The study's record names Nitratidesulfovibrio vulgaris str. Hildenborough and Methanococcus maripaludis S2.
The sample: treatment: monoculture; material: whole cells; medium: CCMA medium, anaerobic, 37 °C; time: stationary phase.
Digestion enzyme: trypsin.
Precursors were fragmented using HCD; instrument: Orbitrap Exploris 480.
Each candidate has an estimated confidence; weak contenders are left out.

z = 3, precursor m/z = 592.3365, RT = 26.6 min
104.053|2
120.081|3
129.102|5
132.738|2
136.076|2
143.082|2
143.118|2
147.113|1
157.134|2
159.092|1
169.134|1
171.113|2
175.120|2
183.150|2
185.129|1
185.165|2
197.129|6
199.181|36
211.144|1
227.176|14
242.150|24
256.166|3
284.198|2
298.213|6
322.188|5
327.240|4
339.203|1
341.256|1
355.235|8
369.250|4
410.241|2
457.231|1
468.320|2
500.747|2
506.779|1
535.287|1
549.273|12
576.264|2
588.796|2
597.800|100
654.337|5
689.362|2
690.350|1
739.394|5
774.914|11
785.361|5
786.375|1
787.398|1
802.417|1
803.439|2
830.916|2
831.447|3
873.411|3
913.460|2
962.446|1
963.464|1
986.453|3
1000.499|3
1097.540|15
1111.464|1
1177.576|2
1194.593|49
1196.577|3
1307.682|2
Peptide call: IIAAVIPPSKGNYEFR
Chance of being right: 99%
Chemical formula: C83H131N21O22
Theoretical neutral mass: 1773.9778 Da
Protein: Methyl coenzyme M reductase, component A2 (atwA, Q6LZK7)
Order not fixed by the main ion series: G11-E14
Fragment annotation:
mz,ion
120.081,imm F
136.076,imm Y
143.082,internal AA
143.118,internal AV-28
157.134,internal IA-28
171.113,internal AV
175.120,y1
183.150,internal IP-28
185.129,internal IA
199.181,a2
211.144,internal IP
227.176,b2
242.150,internal AAV
256.166,internal IAA
284.198,internal AVI
298.213,b3
322.188,y2
341.256,a4
355.235,internal IAAV
369.250,b4
410.241,internal PPSK
457.231,y7(2+)
468.320,b5
500.747,y8(2+)
549.273,y9(2+)
588.796,y10-18(2+)
597.800,y10(2+)
654.337,y11(2+)
739.394,y13(2+)
774.914,y14(2+)
785.361,y6
913.460,y7
1097.540,y9
1177.576,y10-17
1194.593,y10
1307.682,y11